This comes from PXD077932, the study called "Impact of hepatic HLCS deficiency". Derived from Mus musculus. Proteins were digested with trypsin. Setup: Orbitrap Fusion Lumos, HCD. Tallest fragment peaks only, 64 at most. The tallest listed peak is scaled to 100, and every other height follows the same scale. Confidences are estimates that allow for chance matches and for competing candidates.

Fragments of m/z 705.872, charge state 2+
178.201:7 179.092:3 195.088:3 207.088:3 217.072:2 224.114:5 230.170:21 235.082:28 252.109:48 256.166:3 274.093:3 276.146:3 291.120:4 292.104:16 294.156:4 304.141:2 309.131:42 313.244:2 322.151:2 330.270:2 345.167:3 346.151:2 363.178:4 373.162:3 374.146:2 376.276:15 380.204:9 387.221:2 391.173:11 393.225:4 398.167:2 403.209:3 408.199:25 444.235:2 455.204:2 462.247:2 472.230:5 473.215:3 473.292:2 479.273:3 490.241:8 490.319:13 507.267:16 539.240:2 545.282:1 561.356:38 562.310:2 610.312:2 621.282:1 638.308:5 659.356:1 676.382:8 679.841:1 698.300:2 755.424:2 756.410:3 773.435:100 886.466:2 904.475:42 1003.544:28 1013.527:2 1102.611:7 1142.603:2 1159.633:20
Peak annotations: 773.435 is y5; 252.109 is b2; 904.475 is y6; 309.131 is b3; 561.356 is y3; 235.082 is b2-NH3; 1003.544 is y7; 408.199 is b4; 230.170 is cleaved tag; 1159.633 is y9; 292.104 is b3-NH3; 507.267 is b5; 376.276 is y1; 490.319 is y2; 391.173 is b4-NH3; 380.204 is a4; 676.382 is y4; 490.241 is b5-NH3; 1102.611 is y8; 224.114 is a2; 638.308 is b6; 393.225 is int. HGVV; 294.156 is int. HGV; 291.120 is b3-H2O; 195.088 is int. HG; 256.166 is int. GVV; 756.410 is y5-NH3; 479.273 is a5; 755.424 is y5-H2O; 473.292 is y2-NH3; 387.221 is y5++; 398.167 is int. PDAN; 610.312 is a6; 886.466 is y6-H2O; 1142.603 is y9-NH3; 659.356 is y4-NH3; 621.282 is b6-NH3
Top candidate: NHGVVMPDANK[TMT6plex]
Estimated confidence: 99%
Modifications: a TMT 6/10/11-plex tag on K11
Bonds covered: 9 of 10
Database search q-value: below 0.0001
Protein: Methylmalonate-semialdehyde/malonate-semialdehyde dehydrogenase [acylating], mitochondrial (Aldh6a1, Q9EQ20)
Order taken from the database: N1-H2